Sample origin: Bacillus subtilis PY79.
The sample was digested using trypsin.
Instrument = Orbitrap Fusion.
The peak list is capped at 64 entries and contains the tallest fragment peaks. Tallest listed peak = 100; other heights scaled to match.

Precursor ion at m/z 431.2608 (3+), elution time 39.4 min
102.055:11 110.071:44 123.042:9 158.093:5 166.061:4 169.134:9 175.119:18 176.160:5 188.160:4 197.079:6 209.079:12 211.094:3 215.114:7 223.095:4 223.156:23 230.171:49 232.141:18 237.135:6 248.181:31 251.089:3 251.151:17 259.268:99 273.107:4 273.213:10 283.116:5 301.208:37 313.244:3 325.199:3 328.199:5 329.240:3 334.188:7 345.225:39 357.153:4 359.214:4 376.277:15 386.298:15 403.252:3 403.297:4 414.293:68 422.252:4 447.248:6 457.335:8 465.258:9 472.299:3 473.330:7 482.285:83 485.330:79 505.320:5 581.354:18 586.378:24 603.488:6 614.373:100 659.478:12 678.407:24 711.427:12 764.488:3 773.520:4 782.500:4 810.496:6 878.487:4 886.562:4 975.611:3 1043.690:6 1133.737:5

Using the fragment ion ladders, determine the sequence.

Neutral mass 1290.761 Da (precursor m/z 431.2608, 3+).

y-ion ladder, read starting at the C-terminus, from H2O plus a proton (19.018):
y1 175.119: +156.101 = R
y2 232.141: +57.022 = G
y3 345.225: +113.084 = L/I
y4 482.285: +137.060 = H
y5 581.354: +99.069 = V
y6 678.407: +97.053 = P
y8 878.487: +200.080 = a mass that would fit A + E
From the last y ion to the intact peptide (MH+): 413.28 = a mass that would fit A + L/I, after taking off the terminal +229.16

Take a proton (1.007) as the start and read the b series from the N-terminus:
b1 301.208: +300.201 = A with the terminal +229.16
b2 414.293: +113.085 = L/I
b3 485.330: +71.037 = A
b4 614.373: +129.043 = E
b5 711.427: +97.054 = P
b6 810.496: +99.069 = V

The peptide assignment is [TMT6plex]-AIAEPVHIGR, for which the calculated mass is 1290.761 Da. The ladders do not distinguish L from I.

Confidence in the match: very high, 99%
Fragment ions: 175.119: y1 +R, 232.141: y2 +G, 345.225: y3 +I, 482.285: y4 +H, 581.354: y5 +V, 678.407: y6 +P, 878.487: y8 +AE, 301.208: b1 +[TMT6plex]-A, 414.293: b2 +I, 485.330: b3 +A, 614.373: b4 +E, 711.427: b5 +P, 810.496: b6 +V, 158.093: y1-NH3, 215.114: y2-NH3, 328.199: y3-NH3, 465.258: y4-NH3, 273.213: a1, 386.298: a2, 457.335: a3, 586.378: a4, 782.500: a6, 223.156: HI-CO internal, 237.135: VH internal, 251.151: HI internal, 334.188: PVH internal, 102.055: imm. E, 110.071: imm. H, 230.171: cleaved tag